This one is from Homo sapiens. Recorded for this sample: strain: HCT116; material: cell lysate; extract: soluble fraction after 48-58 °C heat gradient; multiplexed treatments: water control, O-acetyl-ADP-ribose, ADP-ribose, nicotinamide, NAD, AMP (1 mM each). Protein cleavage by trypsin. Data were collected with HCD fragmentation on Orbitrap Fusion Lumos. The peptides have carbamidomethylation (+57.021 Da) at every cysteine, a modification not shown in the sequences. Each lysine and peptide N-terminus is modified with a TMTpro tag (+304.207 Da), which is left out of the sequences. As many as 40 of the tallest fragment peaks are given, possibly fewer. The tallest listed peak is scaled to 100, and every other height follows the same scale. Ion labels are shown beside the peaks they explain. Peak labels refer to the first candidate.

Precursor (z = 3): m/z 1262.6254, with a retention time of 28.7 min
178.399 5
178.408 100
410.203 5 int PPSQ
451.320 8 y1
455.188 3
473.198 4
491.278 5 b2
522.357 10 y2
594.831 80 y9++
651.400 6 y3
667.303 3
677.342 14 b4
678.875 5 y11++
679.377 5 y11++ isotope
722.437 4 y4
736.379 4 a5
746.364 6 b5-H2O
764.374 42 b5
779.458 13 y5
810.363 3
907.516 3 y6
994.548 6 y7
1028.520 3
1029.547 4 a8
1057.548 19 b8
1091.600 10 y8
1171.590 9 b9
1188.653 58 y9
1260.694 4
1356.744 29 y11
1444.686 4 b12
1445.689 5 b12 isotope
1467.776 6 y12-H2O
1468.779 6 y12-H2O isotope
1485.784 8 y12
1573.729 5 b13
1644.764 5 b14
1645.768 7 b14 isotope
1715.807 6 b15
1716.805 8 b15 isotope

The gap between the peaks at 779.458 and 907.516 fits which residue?
Between the peaks lies a gap of 128.058, matching glutamine (Q), for which the residue mass is 128.059.

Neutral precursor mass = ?
Evaluating 3 × (m/z − 1.00728) gives 3784.854 Da.

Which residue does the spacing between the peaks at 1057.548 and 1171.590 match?
Gap: 114.042 | Match: asparagine (N) | Residue mass: 114.043

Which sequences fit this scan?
{"GEGESPPVNGTDEAAGATGDAIEPAPPSQGAEAK": "99%"}